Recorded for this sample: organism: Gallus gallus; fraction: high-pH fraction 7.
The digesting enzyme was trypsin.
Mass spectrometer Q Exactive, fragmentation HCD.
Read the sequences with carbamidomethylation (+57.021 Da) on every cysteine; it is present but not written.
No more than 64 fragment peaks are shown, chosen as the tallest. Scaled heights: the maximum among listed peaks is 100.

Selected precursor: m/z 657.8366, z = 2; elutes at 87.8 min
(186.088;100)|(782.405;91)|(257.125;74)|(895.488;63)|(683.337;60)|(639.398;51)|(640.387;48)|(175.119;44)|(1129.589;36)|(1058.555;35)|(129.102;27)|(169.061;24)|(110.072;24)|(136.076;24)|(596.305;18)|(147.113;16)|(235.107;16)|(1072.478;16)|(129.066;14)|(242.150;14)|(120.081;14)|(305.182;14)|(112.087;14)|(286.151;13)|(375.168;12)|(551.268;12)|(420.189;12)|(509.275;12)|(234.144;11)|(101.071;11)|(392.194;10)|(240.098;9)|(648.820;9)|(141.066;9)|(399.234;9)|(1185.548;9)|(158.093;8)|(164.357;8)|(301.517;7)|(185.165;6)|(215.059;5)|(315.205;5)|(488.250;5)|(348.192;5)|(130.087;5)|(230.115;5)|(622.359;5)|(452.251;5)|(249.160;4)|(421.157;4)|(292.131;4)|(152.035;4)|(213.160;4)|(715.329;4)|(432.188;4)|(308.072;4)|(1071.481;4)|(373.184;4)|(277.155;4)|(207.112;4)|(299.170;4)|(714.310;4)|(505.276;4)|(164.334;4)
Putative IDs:
  GQAYIVSSGFASK - 0.99
Modified residues: none
Chemical formula: C59H91N15O19
Theoretical neutral mass: 1313.6616 Da
Precursor error: -2.2 ppm
Matched intensity: 66%
Cleavages seen: 11 of 12
Protein: THAP domain containing 12 (THAP12, A0A8V0X560)
Species: Gallus gallus
Observed mass: 1313.659 Da
Order taken from the database: G1-Q2
Peak identities:
(186.088;100) "b(2)"|(782.405;91) "y(8)"|(257.125;74) "b(3)"|(895.488;63) "y(9)"|(683.337;60) "y(7)"|(639.398;51) "?"|(640.387;48) "?"|(175.119;44) "?"|(1129.589;36) "y(11)"|(1058.555;35) "y(10)"|(129.102;27) "y(1)-H2O"|(169.061;24) "b(2)-NH3"|(110.072;24) "?"|(136.076;24) "Y immonium"|(596.305;18) "y(6)"|(147.113;16) "y(1)"|(235.107;16) "int AY"|(1072.478;16) "?"|(129.066;14) "?"|(242.150;14) "?"|(120.081;14) "F immonium"|(305.182;14) "y(3)"|(112.087;14) "?"|(286.151;13) "?"|(375.168;12) "?"|(551.268;12) "?"|(420.189;12) "b(4)"|(509.275;12) "y(5)"|(234.144;11) "y(2)"|(101.071;11) "Q immonium"|(392.194;10) "a(4)"|(240.098;9) "b(3)-NH3"|(648.820;9) "?"|(141.066;9) "?"|(399.234;9) "?"|(1185.548;9) "?"|(158.093;8) "a(2)"|(164.357;8) "?"|(301.517;7) "?"|(185.165;6) "int IV-CO"|(215.059;5) "?"|(315.205;5) "?"|(488.250;5) "?"|(348.192;5) "int AYI"|(130.087;5) "y(1)-NH3"|(230.115;5) "?"|(622.359;5) "?"|(452.251;5) "y(4)"|(249.160;4) "int YI-CO"|(421.157;4) "?"|(292.131;4) "int SGF"|(152.035;4) "?"|(213.160;4) "int IV"|(715.329;4) "?"|(432.188;4) "?"|(308.072;4) "?"|(1071.481;4) "?"|(373.184;4) "?"|(277.155;4) "int YI"|(207.112;4) "int AY-CO"|(299.170;4) "?"|(714.310;4) "?"|(505.276;4) "?"|(164.334;4) "?"